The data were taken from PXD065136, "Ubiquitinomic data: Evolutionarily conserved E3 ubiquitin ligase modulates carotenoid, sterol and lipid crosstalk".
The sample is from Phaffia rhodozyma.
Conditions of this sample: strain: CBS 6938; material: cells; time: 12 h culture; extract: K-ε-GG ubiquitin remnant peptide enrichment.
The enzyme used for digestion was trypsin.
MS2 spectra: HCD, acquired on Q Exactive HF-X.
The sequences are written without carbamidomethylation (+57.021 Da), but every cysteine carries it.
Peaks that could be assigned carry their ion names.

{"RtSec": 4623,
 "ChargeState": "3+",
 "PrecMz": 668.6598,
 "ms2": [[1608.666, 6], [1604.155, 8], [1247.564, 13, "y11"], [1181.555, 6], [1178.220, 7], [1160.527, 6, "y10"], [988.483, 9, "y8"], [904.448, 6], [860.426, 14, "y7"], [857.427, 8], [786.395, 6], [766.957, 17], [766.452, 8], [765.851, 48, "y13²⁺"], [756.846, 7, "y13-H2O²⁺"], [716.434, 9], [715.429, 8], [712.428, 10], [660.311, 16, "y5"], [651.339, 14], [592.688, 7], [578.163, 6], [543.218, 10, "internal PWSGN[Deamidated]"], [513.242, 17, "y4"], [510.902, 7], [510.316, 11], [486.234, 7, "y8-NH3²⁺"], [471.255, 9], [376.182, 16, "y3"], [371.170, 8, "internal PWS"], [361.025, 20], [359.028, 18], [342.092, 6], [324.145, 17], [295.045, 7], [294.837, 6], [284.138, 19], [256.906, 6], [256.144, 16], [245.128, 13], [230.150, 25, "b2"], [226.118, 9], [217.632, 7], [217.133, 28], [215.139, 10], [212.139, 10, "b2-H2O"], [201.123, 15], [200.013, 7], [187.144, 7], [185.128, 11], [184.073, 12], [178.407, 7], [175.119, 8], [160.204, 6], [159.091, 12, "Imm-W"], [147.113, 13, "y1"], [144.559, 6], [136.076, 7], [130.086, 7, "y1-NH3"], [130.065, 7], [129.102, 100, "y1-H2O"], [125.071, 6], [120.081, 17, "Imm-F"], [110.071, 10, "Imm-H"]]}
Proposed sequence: TKPFPWSGN[Deamidated]QSLFHNDK 0.95
PTMs: deamidation on N9; Molecular formula: C92H130N24O27; Intensity explained: 46%; Bond coverage: 10 of 16; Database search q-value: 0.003; Taxon: Phaffia rhodozyma; Stretches of unproven order: T1-K2, P3-F4, P5-W6, G8-N9, S11-L12, N15-D16